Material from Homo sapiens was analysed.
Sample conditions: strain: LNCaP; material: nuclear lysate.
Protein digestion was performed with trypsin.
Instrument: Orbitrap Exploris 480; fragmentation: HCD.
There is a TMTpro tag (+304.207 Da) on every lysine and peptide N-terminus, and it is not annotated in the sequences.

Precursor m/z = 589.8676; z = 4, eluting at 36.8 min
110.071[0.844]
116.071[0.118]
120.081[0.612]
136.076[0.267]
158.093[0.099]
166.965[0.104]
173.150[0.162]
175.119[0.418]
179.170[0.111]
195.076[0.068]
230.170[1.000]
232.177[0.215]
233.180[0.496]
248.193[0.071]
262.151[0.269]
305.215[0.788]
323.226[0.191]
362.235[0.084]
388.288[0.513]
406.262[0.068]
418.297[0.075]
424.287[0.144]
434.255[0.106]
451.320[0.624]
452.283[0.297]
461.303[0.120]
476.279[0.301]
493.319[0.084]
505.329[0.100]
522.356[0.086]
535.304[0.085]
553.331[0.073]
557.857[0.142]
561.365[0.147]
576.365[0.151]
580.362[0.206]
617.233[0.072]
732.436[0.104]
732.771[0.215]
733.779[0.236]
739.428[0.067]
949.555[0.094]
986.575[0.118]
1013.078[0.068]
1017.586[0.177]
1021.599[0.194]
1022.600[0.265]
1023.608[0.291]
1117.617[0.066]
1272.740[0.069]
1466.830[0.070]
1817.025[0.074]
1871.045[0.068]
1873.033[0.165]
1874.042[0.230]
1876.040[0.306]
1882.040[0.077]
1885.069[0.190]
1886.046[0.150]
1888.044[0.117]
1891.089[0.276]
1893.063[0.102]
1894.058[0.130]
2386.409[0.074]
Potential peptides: {"FTKVEMKEK": 0.99}
PTMs: only the fixed ones | Calculated mass: 2355.4342 Da | Intensity explained: 22% | Bonds covered: 6 of 8 | From protein: LINE-1 retrotransposable element ORF1 protein (L1RE1, Q9UN81) | Position in protein: 221-229 | Observed mass: 2355.441 Da | Order not shown by the fragments: E5-K7
Assigned peaks:
110.071[0.844] [?]
116.071[0.118] [?]
120.081[0.612] [immonium F]
136.076[0.267] [?]
158.093[0.099] [?]
166.965[0.104] [?]
173.150[0.162] [?]
175.119[0.418] [?]
179.170[0.111] [?]
195.076[0.068] [?]
230.170[1.000] [?]
232.177[0.215] [?]
233.180[0.496] [?]
248.193[0.071] [?]
262.151[0.269] [?]
305.215[0.788] [whole tag]
323.226[0.191] [?]
362.235[0.084] [?]
388.288[0.513] [?]
406.262[0.068] [?]
418.297[0.075] [?]
424.287[0.144] [a1]
434.255[0.106] [?]
451.320[0.624] [y1]
452.283[0.297] [b1]
461.303[0.120] [?]
476.279[0.301] [?]
493.319[0.084] [b3^2]
505.329[0.100] [?]
522.356[0.086] [?]
535.304[0.085] [?]
553.331[0.073] [b2]
557.857[0.142] [?]
561.365[0.147] [?]
576.365[0.151] [?]
580.362[0.206] [y2]
617.233[0.072] [?]
732.436[0.104] [?]
732.771[0.215] [?]
733.779[0.236] [?]
739.428[0.067] [?]
949.555[0.094] [?]
986.575[0.118] [?]
1013.078[0.068] [?]
1017.586[0.177] [?]
1021.599[0.194] [?]
1022.600[0.265] [?]
1023.608[0.291] [?]
1117.617[0.066] [?]
1272.740[0.069] [y5]
1466.830[0.070] [?]
1817.025[0.074] [?]
1871.045[0.068] [?]
1873.033[0.165] [?]
1874.042[0.230] [?]
1876.040[0.306] [?]
1882.040[0.077] [?]
1885.069[0.190] [?]
1886.046[0.150] [?]
1888.044[0.117] [?]
1891.089[0.276] [?]
1893.063[0.102] [?]
1894.058[0.130] [?]
2386.409[0.074] [?]